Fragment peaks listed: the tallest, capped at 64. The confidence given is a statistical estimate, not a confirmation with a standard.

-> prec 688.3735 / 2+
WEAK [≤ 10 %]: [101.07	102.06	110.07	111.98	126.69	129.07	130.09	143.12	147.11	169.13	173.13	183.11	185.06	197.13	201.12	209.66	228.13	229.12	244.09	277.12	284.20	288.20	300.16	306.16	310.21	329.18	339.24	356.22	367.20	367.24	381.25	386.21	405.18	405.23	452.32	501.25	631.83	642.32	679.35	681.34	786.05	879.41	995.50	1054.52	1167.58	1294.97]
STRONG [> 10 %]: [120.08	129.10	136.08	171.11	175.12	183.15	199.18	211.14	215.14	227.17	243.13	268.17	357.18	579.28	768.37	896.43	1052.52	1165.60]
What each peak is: immonium Q at 101.07; immonium E at 102.06; immonium F at 120.08; internal-IG-28 at 143.12; internal-IG at 171.11; y1 at 175.12; a2 at 183.15; internal-EV-28 at 201.12; b2 at 211.14; internal-VQ at 228.13; internal-EV at 229.12; internal-PIG at 268.17; internal-FE at 277.12; y2 at 306.16; internal-PIGV at 367.24; b4 at 381.25; y3 at 405.23; y11^2+ at 631.83; y5 at 681.34; y6 at 768.37; y7-17 at 879.41; y7 at 896.43; y8 at 995.50; y9 at 1052.52; y10 at 1165.60
Shortlist:
1) LPIGVQSFEVMR - 0.99
Theoretical neutral mass: 1374.7330 Da
Bonds covered: 10 of 11
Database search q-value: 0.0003
Order not fixed by the main ion series: F8-E9

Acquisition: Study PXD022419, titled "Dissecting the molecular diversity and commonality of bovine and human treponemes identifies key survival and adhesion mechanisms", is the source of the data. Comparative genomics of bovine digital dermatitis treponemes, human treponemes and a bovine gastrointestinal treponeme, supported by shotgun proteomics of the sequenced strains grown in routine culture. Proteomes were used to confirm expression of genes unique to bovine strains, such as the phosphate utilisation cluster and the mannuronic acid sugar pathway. Recorded for this sample: organism: Treponema pedis; material: cell pellet. The sample was digested using trypsin. Instrument for these spectra: Q Exactive.